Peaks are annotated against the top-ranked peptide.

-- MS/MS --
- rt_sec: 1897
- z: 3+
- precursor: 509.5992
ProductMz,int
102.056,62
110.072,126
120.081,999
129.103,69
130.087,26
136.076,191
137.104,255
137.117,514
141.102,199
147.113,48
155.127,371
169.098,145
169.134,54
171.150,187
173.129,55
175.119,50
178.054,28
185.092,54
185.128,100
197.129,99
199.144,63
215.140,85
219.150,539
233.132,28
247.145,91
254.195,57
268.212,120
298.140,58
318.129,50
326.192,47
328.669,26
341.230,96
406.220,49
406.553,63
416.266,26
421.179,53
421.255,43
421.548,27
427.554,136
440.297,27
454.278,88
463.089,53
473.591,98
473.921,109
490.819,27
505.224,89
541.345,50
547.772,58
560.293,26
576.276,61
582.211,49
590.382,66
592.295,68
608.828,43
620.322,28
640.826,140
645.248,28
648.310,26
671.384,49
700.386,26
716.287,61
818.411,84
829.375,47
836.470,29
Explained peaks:
  102.056 imm. E
  110.072 imm. H
  120.081 imm. F
  137.117 y1-H2O
  141.102 internal-PA-CO
  155.127 y1
  169.098 internal-PA
  169.134 internal-VP-CO
  197.129 internal-VP
  219.150 a2
  247.145 b2
  254.195 y2
  298.140 internal-PAE
  326.192 b3-H2O
  341.230 y3
  427.554 y12+++
  440.297 y4
  541.345 y5
  547.772 y10-H2O++
  592.295 y11++
  608.828 y12-CH4SO++
  640.826 y12++
  836.470 y8
Sequence: FVPAEM[+15.9949]GTHTVSVK[+8.0142]
Certainty: almost certain, 99%
Mods: oxidation on M6 and a heavy SILAC label on K14
Calculated monoisotopic mass: 1525.7690 Da
Precursor mass error: +4.4 ppm
Intensity explained: 60%
Backbone bonds with an ion: 8 of 13
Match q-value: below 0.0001
Measured neutral mass: 1525.776 Da
Stretches of unproven order: F1-V2, A4-M6, G7-H9

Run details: Conditions of this sample: organism: Homo sapiens; hepatitis C virus; strain: Huh7.5; material: cell lysate streptavidin pull-down; extract: biotinylated proteins, streptavidin enrichment, in-gel trypsin digest. Proteolysis was carried out with trypsin. Run on Q Exactive, fragmented with HCD.